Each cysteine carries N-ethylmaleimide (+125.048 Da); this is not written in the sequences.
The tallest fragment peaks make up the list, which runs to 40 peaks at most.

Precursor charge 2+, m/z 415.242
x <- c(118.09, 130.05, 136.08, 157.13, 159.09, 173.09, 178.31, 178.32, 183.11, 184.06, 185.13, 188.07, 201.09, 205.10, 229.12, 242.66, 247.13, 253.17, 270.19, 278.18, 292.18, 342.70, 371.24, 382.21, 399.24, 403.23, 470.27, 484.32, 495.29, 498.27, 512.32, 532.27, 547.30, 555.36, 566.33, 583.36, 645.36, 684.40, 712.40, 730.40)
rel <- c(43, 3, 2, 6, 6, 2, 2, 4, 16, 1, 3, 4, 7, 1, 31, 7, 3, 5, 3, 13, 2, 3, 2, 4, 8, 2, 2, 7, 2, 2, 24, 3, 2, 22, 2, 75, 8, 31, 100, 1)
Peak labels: [(118.09, "y1"), (157.13, "int. IA-CO"), (173.09, "int. AE-CO"), (185.13, "int. IA"), (201.09, "int. AE"), (229.12, "y2-H2O"), (247.13, "y2"), (253.17, "b2-NH3"), (270.19, "b2"), (292.18, "b5^2"), (371.24, "a3"), (382.21, "b3-NH3"), (399.24, "b3"), (470.27, "int. REIA"), (484.32, "a4"), (495.29, "b4-NH3"), (512.32, "b4"), (555.36, "a5"), (566.33, "b5-NH3"), (583.36, "b5"), (684.40, "a6"), (712.40, "b6")]
First choice: IREIAEV (favoured); LRELAEV (outside chance)
The sequence fits with Ile and with Leu.
Precursor neutral mass: 828.469 Da

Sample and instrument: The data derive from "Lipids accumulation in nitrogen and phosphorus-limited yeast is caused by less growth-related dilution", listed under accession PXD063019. Organisms in this study: Yarrowia lipolytica and Rhodotorula toruloides. Experimental condition: strain: IFO0880; material: cells; method: label-free data-dependent acquisition, Orbitrap Fusion Lumos. Proteins were subjected to digestion with trypsin. Note that fragmentation was by HCD.